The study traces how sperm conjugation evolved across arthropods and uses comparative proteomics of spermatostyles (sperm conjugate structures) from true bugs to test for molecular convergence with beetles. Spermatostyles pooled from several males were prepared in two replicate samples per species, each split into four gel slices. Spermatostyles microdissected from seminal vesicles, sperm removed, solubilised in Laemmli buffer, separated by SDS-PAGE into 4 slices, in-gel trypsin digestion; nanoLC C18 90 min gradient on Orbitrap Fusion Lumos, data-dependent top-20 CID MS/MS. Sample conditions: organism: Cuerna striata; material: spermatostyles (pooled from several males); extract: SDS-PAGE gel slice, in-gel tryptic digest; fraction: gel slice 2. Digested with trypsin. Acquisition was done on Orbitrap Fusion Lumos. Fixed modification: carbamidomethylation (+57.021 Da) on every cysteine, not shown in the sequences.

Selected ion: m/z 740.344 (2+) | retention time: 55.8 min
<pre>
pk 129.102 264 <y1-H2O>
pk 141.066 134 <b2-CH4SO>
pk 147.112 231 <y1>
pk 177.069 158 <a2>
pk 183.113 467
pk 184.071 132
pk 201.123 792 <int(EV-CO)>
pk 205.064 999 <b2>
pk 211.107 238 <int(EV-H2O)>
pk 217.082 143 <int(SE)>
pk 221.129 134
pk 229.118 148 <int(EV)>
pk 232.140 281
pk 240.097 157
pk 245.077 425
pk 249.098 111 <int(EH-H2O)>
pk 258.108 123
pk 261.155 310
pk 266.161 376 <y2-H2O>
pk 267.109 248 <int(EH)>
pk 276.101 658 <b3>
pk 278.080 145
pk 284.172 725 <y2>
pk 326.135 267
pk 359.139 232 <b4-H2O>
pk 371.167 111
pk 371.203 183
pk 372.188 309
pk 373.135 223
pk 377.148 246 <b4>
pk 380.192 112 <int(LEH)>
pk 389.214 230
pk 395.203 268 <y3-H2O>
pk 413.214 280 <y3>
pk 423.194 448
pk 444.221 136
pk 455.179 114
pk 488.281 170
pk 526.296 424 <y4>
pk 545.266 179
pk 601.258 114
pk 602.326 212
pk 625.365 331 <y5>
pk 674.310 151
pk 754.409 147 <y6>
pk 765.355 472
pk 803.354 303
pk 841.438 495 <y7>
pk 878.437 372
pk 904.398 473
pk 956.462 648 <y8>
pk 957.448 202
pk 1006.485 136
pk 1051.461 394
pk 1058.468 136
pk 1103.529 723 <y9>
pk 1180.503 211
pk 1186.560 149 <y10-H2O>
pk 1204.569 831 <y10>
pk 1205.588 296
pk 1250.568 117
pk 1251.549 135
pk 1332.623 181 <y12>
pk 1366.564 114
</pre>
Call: M[Oxidation]GATFDSEVLEHK
Match confidence: secure
Other contenders: n/a
Modifications: oxidation on M1; Formula: C63H98N16O23S; Calculated mass: 1478.6711 Da; Intensity explained: 55%; Neutral mass: 1478.673 Da; Order not shown by the fragments: none